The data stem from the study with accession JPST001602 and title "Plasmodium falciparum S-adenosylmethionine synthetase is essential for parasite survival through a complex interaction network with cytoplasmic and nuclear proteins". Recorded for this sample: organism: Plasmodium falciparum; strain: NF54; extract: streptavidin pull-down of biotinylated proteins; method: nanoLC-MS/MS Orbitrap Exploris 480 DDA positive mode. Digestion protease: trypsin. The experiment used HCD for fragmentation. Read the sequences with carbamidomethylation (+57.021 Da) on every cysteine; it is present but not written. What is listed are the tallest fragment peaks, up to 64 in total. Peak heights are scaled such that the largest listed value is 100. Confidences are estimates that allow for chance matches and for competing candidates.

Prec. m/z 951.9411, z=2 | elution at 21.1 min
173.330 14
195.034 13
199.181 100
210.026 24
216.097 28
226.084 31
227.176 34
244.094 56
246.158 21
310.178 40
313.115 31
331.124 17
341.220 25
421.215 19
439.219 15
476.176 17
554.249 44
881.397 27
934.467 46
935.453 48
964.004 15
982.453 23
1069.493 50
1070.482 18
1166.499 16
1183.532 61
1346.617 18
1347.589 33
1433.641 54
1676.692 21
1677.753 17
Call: IINESYNSTNNVDEYK (prob. 99%)
Modified residues: none
Formula: C81H123N21O32
Precursor mass error: +1.8 ppm
Explained intensity: 71%
Precursor neutral mass: 1901.868 Da
Order not fixed by the main ion series: S5-Y6, N10-V12, Y15-K16
Peak assignments: [(199.181, "a(2)"), (216.097, "int. TN"), (226.084, "int. NE-H2O"), (227.176, "b(2)"), (244.094, "int. NE"), (310.178, "y(2)"), (313.115, "int. NES-H2O"), (331.124, "int. NES"), (341.220, "b(3)"), (421.215, "y(3)-H2O"), (439.219, "y(3)"), (554.249, "y(4)"), (881.397, "y(7)"), (982.453, "y(8)"), (1069.493, "y(9)"), (1166.499, "y(10)-NH3"), (1183.532, "y(10)"), (1433.641, "y(12)"), (1676.692, "y(14)")]